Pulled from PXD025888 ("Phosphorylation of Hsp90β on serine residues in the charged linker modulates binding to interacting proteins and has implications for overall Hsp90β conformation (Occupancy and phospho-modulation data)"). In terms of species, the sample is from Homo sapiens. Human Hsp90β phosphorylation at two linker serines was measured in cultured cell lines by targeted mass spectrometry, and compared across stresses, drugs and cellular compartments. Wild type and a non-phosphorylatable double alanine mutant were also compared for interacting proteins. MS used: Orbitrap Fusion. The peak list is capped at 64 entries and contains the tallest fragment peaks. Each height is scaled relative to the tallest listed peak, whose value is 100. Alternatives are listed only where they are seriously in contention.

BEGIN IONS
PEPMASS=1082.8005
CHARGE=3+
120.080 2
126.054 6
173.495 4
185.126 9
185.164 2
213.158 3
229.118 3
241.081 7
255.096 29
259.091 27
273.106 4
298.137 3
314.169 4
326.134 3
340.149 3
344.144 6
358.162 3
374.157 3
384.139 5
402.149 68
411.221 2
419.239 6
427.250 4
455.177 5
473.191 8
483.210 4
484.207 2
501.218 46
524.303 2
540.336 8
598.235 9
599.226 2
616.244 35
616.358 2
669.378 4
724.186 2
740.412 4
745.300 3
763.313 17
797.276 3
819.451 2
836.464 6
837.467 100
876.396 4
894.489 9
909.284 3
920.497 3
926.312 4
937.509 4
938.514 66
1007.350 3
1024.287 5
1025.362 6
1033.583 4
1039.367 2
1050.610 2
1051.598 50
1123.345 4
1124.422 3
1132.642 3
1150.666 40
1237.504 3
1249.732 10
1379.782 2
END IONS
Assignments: 120.080 (imm(F)) | 185.126 (y1) | 185.164 (internal VL-CO) | 213.158 (internal VL) | 229.118 (internal EV) | 241.081 (internal EE-H2O) | 255.096 (b2-H2O) | 259.091 (internal EE) | 273.106 (b2) | 298.137 (internal PAE) | 314.169 (y2) | 326.134 (internal EVD-H2O) | 340.149 (internal EEV-H2O) | 344.144 (internal EVD) | 358.162 (internal EEV) | 374.157 (a3) | 384.139 (b3-H2O) | 402.149 (b3) | 411.221 (internal PAEL) | 419.239 (y7(2+)) | 427.250 (y3) | 473.191 (internal EEVD) | 483.210 (b4-H2O) | 484.207 (b4-H2O+i) | 501.218 (b4) | 524.303 (internal PAELI) | 540.336 (y4) | 598.235 (b5-H2O) | 616.244 (b5) | 669.378 (y5) | 740.412 (y6) | 745.300 (b6-H2O) | 763.313 (b6) | 819.451 (y7-H2O) | 837.467 (y7) | 876.396 (b7) | 920.497 (y8-H2O) | 938.514 (y8) | 1033.583 (y9-H2O) | 1051.598 (y9) | 1150.666 (y10) | 1249.732 (y11)
Matches:
  [Acetyl]-TEEVDFLGQDS[Phospho]DGGS[Phospho]EEVVLTPAELIER[Label:13C(6)15N(4)] - 99%
Modifications: acetylation on the N-terminus, phosphorylation on S11, phosphorylation on S15 and a heavy SILAC label on R28 | Formula: C125[13C]6H208N28[15N]4O59P2 | Calculated mass: 3245.3817 Da | Precursor error: -0.6 ppm | Explained intensity: 88% | Protein's organism: Homo sapiens | Order not shown by the fragments: T1-E2, G8-E17